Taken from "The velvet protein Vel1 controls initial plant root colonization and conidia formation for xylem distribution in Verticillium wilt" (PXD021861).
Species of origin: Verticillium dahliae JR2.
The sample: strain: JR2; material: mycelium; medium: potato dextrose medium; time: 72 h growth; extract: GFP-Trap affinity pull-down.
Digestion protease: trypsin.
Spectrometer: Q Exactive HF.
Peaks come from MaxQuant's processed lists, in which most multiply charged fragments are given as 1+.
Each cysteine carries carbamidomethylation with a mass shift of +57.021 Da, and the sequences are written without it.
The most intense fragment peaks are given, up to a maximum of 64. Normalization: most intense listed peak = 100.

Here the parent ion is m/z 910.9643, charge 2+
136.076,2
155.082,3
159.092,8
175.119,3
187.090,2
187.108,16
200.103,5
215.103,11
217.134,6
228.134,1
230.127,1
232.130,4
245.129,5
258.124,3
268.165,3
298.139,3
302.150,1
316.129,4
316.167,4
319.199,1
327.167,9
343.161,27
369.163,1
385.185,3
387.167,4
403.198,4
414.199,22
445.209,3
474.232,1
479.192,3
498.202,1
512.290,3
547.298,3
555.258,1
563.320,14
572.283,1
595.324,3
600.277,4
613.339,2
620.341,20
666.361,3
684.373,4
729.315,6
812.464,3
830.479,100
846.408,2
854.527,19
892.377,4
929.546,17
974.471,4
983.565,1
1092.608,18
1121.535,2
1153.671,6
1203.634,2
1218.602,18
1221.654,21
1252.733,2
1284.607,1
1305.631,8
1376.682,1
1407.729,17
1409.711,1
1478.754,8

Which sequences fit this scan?
DVQAWEYVPLGPFTAK
Certainty: 0.99

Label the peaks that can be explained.
imm Y (136.076), internal-GP (155.082), imm W (159.092), a2 (187.108), internal-QA (200.103), b2 (215.103), internal-PF-CO (217.134), internal-VQ (228.134), internal-AW-CO (230.127), internal-PF (245.129), internal-AW (258.124), internal-PLG (268.165), internal-GPF (302.150), internal-WE (316.129), y3 (319.199), b3 (343.161), internal-AWE (387.167), internal-GPFT (403.198), b4 (414.199), internal-WEY (479.192), internal-PLGPF (512.290), y5 (563.320), a5 (572.283), b5 (600.277), internal-PLGPFT (613.339), y6 (620.341), b6 (729.315), y8-H2O (812.464), y8 (830.479), b7 (892.377), y9 (929.546), y10 (1092.608), y11-H2O (1203.634), y11 (1221.654), y12 (1407.729), y13 (1478.754)

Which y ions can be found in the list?
y3, y5, y6, y8, y9, y10, y11, y12 and y13.

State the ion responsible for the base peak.
The identity of the m/z 830.479 peak is y8: the last 8 residues (PLGPFTAK), charge 1+.

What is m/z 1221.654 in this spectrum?
m/z 1221.654 represents y11, namely the last 11 residues (EYVPLGPFTAK), charge 1+.